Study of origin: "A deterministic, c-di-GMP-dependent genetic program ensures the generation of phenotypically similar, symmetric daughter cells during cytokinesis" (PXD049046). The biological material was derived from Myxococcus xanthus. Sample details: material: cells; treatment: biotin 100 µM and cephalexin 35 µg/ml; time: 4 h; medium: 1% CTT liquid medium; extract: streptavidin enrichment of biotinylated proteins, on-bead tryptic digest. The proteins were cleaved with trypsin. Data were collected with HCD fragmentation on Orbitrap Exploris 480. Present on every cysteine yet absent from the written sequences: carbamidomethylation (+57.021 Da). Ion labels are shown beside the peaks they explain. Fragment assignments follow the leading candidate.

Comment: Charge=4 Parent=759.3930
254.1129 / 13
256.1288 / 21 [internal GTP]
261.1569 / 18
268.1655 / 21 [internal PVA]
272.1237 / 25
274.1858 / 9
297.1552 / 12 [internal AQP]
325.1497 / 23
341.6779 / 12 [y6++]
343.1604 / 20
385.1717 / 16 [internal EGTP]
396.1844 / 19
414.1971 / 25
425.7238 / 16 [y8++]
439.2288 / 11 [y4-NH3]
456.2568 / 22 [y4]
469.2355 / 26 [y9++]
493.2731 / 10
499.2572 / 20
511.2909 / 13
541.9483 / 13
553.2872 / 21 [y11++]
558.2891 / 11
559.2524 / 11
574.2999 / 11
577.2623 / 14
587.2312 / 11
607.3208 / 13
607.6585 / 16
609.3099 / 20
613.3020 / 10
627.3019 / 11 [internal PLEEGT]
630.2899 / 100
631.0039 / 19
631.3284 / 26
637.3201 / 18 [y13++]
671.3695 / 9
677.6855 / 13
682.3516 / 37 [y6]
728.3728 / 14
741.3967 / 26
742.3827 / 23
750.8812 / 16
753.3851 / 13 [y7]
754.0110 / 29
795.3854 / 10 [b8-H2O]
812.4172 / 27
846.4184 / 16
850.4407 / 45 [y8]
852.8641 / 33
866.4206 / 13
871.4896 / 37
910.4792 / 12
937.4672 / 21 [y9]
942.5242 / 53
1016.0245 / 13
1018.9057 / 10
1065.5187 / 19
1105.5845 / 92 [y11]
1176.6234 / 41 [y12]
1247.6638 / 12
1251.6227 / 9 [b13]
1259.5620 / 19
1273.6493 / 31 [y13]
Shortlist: {"SVPLEEGTPAAAQPVAATAPAPASPAPEPSPR": "90%"}
Modifications: none
Chemical formula: C133H212N36O45
Monoisotopic mass: 3033.5407 Da
Error: +0.7 ppm
Matched intensity: 37%
Bond coverage: 9 of 31
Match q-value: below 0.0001
Protein: ATP-grasp domain-containing protein (HNV28_29850, A0A7Y4INL1)
Location: 693-724
Observed mass: 3033.543 Da